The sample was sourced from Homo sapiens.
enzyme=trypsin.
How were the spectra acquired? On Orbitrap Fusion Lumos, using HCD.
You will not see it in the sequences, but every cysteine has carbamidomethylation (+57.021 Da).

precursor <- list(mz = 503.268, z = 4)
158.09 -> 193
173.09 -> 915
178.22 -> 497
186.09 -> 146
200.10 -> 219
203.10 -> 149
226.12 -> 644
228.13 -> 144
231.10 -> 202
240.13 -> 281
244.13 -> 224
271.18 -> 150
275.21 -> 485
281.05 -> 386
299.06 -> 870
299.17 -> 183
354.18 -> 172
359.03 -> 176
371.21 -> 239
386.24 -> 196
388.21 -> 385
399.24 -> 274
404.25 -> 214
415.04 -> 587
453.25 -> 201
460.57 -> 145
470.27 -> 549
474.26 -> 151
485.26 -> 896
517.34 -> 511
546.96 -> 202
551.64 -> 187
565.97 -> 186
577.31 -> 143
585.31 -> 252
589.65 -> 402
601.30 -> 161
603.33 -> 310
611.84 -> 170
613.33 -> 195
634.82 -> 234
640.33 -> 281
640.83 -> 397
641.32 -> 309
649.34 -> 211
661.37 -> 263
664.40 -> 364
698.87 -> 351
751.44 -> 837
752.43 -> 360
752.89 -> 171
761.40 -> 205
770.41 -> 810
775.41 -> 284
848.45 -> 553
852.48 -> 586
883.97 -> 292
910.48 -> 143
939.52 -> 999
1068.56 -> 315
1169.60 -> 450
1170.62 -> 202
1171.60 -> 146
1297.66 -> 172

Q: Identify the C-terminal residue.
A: That is lysine (K).

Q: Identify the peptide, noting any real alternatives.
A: ATAAGVK[+114.0429]QTESTSFLEKK
Probability: 0.99
Runners-up: none in contention

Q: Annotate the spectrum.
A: 275.21 y_2, 404.25 y_3, 517.34 y_4, 664.40 y_5, 751.44 y_6, 852.48 y_7, 939.52 y_8, 470.27 y_8^2, 1068.56 y_9, 1169.60 y_10, 585.31 y_10^2, 1297.66 y_11, 649.34 y_11^2, 770.41 y_12^2, 546.96 y_13^3, 848.45 y_14^2, 565.97 y_14^3, 883.97 y_15^2, 589.65 y_15^3, 613.33 y_16^3, 173.09 b_2, 244.13 b_3, 386.24 y_3-H2O, 640.33 y_11-H2O^2, 640.83 y_11-NH3^2, 761.40 y_12-H2O^2, 910.48 y_16-H2O^2, 226.12 b_3-H2O, 354.18 b_5-H2O, 453.25 b_6-H2O, 200.10 int(AAG), 203.10 int(TE-CO), 228.13 int(AGV), 231.10 int(TE), 299.17 int(AAGV), 371.21 int(K[+114.0429]Q), 399.24 int(GVK[+114.0429]), 601.30 int(K[+114.0429]QTE)